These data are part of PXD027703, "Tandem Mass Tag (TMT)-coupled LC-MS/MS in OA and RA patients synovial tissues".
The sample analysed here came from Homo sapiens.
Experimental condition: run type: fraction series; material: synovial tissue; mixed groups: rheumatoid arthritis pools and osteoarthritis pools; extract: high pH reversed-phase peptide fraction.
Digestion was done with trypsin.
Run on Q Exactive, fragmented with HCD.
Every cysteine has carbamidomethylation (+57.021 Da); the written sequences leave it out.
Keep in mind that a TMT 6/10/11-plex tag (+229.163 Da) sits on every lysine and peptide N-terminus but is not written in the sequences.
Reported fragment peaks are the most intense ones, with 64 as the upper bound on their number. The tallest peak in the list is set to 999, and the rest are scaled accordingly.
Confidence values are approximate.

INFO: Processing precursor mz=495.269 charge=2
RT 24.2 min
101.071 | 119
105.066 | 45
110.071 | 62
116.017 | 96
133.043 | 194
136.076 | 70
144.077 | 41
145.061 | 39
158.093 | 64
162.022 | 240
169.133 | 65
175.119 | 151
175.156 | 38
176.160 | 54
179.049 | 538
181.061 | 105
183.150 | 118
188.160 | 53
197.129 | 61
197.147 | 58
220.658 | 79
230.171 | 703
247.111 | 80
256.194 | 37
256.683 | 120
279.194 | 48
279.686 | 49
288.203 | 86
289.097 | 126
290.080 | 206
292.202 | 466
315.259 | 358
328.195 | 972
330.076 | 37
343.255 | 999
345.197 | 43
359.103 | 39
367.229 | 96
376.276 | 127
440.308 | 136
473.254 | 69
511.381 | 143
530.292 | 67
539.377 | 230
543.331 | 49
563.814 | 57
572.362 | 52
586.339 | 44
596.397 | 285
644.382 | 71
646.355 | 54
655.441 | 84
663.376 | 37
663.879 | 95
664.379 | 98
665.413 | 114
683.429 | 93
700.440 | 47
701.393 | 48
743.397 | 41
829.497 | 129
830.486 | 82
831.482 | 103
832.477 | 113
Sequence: LPVGSQC, firm
Chemical formula: C39[13C]4H73N10[15N]O13S
Monoisotopic mass: 988.5215 Da
Matched intensity: 46%
Bond coverage: 6 of 6
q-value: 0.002
Ion assignments:
* 179.05 = y1
* 343.26 = b1
* 440.31 = b2
* 539.38 = b3
* 596.40 = b4
* 683.43 = b5
* 289.10 = y2-H2O
* 290.08 = y2-NH3
* 665.41 = b5-H2O
* 315.26 = a1
* 511.38 = a3
* 101.07 = Imm-Q
* 133.04 = Imm-C(cam)
* 230.17 = cleaved tag